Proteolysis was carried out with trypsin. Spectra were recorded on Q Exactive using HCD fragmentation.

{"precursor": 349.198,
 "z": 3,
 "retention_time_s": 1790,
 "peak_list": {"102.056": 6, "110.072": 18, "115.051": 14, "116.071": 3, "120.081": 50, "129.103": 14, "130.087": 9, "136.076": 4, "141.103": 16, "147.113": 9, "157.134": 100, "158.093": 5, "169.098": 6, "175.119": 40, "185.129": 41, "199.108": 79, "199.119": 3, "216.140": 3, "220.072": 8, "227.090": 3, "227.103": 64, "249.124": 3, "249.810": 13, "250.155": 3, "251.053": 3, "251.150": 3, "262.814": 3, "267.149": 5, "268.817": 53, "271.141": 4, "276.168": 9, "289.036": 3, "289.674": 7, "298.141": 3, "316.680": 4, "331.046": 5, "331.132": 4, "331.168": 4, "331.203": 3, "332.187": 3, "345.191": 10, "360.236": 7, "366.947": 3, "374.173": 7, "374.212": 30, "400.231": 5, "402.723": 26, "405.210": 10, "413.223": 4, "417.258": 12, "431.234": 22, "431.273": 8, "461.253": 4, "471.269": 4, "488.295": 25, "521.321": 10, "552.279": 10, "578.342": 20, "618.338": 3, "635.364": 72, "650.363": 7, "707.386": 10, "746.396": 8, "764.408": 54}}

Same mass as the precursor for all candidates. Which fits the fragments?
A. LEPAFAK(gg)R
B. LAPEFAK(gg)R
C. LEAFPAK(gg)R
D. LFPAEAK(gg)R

Selected: B, LAPEFAK(gg)R. In terms of matched b and y ions, the counts are 4 for A, 7 for B, 3 for C and 3 for D.

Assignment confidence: near certain, 99%
Fragment ions:
* 102.056 = imm. E
* 120.081 = imm. F
* 141.103 = internal AP-CO
* 157.134 = a2
* 158.093 = y1-NH3
* 169.098 = internal AP
* 175.119 = y1
* 185.129 = b2
* 199.108 = internal PE-CO
* 227.103 = internal PE
* 298.141 = internal APE
* 374.173 = internal PEF
* 400.231 = y2-NH3
* 417.258 = y2
* 431.234 = y6 2+
* 461.253 = internal FAK(gg)
* 471.269 = y3-NH3
* 488.295 = y3
* 618.338 = y4-NH3
* 635.364 = y4
* 746.396 = y5-H2O
* 764.408 = y5